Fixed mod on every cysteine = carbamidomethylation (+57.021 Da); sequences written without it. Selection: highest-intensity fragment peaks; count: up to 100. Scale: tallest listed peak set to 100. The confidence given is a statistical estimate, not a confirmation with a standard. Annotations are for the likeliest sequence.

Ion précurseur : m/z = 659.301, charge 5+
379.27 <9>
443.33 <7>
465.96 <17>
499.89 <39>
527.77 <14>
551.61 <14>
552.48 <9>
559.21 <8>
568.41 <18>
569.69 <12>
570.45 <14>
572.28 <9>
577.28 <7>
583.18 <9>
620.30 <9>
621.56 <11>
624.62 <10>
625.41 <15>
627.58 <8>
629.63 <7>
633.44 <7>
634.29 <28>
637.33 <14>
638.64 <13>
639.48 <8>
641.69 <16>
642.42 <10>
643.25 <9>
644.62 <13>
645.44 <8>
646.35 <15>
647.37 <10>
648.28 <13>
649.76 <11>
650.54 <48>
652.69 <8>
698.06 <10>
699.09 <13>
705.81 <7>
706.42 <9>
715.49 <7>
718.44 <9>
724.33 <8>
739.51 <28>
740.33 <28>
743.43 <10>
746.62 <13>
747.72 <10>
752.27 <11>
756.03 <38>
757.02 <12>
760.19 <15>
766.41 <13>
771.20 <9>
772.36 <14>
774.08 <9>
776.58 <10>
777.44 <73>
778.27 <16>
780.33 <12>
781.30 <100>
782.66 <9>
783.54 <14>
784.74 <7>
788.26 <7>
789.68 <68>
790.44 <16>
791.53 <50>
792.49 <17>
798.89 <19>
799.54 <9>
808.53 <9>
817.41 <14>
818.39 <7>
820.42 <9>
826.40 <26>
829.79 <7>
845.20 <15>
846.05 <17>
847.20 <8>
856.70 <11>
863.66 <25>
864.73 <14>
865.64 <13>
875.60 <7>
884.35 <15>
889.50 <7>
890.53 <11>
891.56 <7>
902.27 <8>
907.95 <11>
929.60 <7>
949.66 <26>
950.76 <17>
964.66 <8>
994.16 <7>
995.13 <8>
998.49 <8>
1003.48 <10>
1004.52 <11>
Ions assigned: 443.33 -> y3, 499.89 -> y8 2+, 572.28 -> y4, 756.03 -> y12 2+, 772.36 -> y6, 777.44 -> y19 3+, 791.53 -> y13 2+, 817.41 -> b8, 818.39 -> b8 isotope, 929.60 -> y15 2+, 949.66 -> b17 2+, 994.16 -> y16 2+, 998.49 -> y8
Call: TADKDNDGFLTKEEFADFLHPEEAEHMR
Confidence: 0.99
Theoretical neutral mass: 3291.4779 Da; Cleavages seen: 11 of 27; Neutral mass: 3291.469 Da; Order not shown by the fragments: T1-G8, L10-K12, E14-F15, F18-H20, P21-E22, E23-A24, H26-R28

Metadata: Species of origin: Magallana gigas. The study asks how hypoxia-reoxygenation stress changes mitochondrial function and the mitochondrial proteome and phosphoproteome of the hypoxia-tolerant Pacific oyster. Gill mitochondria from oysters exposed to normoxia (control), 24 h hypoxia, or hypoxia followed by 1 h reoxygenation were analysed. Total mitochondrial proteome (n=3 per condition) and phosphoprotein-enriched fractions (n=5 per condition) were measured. Sample conditions: material: gill mitochondria; extract: phosphoprotein-enriched mitochondrial proteins. enzyme=trypsin. The fragment scans are low resolution (about ±0.5 m/z).